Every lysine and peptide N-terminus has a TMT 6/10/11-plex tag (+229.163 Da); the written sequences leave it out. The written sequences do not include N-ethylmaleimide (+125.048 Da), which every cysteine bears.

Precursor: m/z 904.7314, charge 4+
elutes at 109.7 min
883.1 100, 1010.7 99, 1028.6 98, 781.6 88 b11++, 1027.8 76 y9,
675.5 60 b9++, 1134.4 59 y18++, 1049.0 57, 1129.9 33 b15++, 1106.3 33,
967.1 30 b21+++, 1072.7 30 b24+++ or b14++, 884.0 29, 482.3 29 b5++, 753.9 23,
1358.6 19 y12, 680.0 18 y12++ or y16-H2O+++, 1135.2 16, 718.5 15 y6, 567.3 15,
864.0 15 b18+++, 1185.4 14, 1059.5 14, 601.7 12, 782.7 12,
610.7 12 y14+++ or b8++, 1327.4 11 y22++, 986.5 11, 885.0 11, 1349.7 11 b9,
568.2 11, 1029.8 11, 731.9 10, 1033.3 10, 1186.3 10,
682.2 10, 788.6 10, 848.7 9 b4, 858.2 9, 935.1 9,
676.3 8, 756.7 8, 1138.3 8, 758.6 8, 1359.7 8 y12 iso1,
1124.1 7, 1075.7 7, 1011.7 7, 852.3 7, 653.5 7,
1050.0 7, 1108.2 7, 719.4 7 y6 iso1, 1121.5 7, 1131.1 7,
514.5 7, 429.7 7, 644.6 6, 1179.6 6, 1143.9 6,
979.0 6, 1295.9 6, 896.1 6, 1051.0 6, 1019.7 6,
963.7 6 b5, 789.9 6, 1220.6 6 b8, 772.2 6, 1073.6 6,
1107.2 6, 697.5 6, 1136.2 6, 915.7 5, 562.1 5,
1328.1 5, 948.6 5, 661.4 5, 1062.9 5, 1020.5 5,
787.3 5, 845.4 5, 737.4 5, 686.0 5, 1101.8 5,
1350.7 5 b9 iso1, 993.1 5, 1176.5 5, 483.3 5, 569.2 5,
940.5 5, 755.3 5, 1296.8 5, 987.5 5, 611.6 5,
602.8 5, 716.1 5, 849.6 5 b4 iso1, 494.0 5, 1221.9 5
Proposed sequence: RYLWDASVEPDPEKIPSFPPDLGFPER
Certainty: 0.99
PTMs: only the fixed ones
Theoretical neutral mass: 3614.8815 Da
Mass error: +4.1 ppm
Intensity explained: 37%
Cleavages seen: 8 of 26
From protein: NADH dehydrogenase [ubiquinone] 1 beta subcomplex subunit 7 (Ndufb7, Q9CR61)
Position in protein: 8-34
Protein's organism: Mus musculus
Neutral mass: 3614.896 Da

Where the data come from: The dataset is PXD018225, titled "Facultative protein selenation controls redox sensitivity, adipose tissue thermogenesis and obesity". The biological source of the sample is Mus musculus. The protein sample was treated with trypsin for digestion. For these measurements the instrument was LTQ Orbitrap Velos and fragmentation was done by CID. Fragment tolerance: 0.5 m/z.